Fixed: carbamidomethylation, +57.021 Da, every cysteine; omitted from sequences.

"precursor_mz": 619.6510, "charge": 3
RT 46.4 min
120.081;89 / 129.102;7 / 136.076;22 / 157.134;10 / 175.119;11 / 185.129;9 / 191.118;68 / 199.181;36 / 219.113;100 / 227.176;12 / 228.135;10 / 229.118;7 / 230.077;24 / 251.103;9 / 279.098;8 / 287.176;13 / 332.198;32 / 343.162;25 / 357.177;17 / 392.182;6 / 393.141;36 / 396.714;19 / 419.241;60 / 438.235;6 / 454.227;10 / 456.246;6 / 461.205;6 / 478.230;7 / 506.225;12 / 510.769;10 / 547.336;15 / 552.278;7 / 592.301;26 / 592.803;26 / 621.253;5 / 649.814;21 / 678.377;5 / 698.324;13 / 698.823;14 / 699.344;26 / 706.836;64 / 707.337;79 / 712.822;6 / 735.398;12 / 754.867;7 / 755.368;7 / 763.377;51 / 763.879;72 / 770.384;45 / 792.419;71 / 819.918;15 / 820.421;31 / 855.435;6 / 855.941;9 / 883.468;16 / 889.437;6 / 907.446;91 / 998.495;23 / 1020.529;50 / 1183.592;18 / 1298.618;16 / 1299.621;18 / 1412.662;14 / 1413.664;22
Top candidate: FAIINDYLDGGMKPFR (99%)
Calculated mass: 1855.9291 Da | Error: +1.1 ppm | Intensity explained: 87% | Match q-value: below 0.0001 | Order taken from the database: P14-F15
Assignments:
- 175.12: y1
- 419.24: y3
- 547.34: y4
- 678.38: y5
- 735.40: y6
- 792.42: y7
- 396.71: y7^2
- 907.45: y8
- 454.23: y8^2
- 1020.53: y9
- 510.77: y9^2
- 1183.59: y10
- 592.30: y10^2
- 1298.62: y11
- 649.81: y11^2
- 1412.66: y12
- 706.84: y12^2
- 763.38: y13^2
- 819.92: y14^2
- 855.44: y15^2
- 219.11: b2
- 332.20: b3
- 889.44: y8-H2O
- 698.32: y12-NH3^2
- 754.87: y13-NH3^2
- 191.12: a2
- 157.13: internal AI-CO
- 185.13: internal AI
- 199.18: internal II-CO
- 227.18: internal II
- 228.14: internal IN
- 229.12: internal LD
- 230.08: internal ND
- 251.10: internal DY-CO
- 279.10: internal DY
- 343.16: internal IND
- 392.18: internal DYL
- 393.14: internal NDY
- 456.25: internal IIND
- 506.23: internal INDY
- 120.08: immonium F
- 136.08: immonium Y
- 592.80: y10^2 isotope
- 698.82: y12-NH3^2 isotope
- 707.34: y12^2 isotope
- 755.37: y13-NH3^2 isotope
- 763.88: y13^2 isotope
- 855.94: y15^2 isotope
- 1299.62: y11 isotope
- 1413.66: y12 isotope
Probably mixed in: AGLDLAFNFGSK (2+), giving b4 357.18, y4 438.24, y5 552.28, y6 699.34, y7 770.38, y8 883.47, y9 998.50

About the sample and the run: Material from Prevotella intermedia ATCC 25611 = DSM 20706 was analysed. The sample: strain: ATCC 25611. The enzyme used for digestion was trypsin. The peptides were measured on Orbitrap Fusion Lumos.